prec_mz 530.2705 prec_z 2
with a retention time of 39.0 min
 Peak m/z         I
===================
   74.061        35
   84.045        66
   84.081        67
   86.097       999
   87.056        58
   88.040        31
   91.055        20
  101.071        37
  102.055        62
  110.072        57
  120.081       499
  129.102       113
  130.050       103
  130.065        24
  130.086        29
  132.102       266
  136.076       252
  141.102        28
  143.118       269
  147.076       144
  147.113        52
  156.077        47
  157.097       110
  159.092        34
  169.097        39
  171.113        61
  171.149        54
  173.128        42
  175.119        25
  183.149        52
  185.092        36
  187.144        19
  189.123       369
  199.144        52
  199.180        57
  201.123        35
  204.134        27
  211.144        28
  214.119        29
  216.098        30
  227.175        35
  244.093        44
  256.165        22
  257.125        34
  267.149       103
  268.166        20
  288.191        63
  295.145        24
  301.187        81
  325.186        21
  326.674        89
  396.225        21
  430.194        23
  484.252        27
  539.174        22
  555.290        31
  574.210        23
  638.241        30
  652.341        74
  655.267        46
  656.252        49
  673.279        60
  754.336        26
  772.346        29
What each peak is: 132.102 (y1 +L); 189.123 (y2 +G); 288.191 (y3 +V); 244.093 (b2 +NE); 574.210 (b6); 673.279 (b7 +V); 772.346 (b8 +V); 171.113 (y2-H2O); 655.267 (b7-H2O); 656.252 (b7-NH3); 754.336 (b8-H2O); 87.056 (a1); 216.098 (a2); 256.165 (internal-GVV); 74.061 (imm T); 84.045 (imm E-H2O); 86.097 (imm L/I); 88.040 (imm D); 102.055 (imm E)
Candidates, best first:
1. NEDGTGVVVGL - 99%
Elemental formula: C44H74N12O18
Precursor error: +1.9 ppm
Share of listed intensity explained: 44%
Backbone bonds with an ion: 6 of 10
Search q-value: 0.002
Source protein: Citrate synthase (prpC, L7VRG3)
Specificity: one end was not made by the enzyme
Order not fixed by the main ion series: N1-E2, D3-G6

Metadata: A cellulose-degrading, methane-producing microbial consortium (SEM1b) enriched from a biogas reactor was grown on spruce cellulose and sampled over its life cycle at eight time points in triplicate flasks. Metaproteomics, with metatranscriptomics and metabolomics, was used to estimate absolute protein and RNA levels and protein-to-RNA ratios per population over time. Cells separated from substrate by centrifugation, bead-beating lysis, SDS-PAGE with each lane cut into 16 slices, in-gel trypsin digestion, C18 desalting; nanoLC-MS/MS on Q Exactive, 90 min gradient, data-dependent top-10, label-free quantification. The proteins were cleaved with trypsin. MS/MS on Q Exactive, fragmentation by HCD.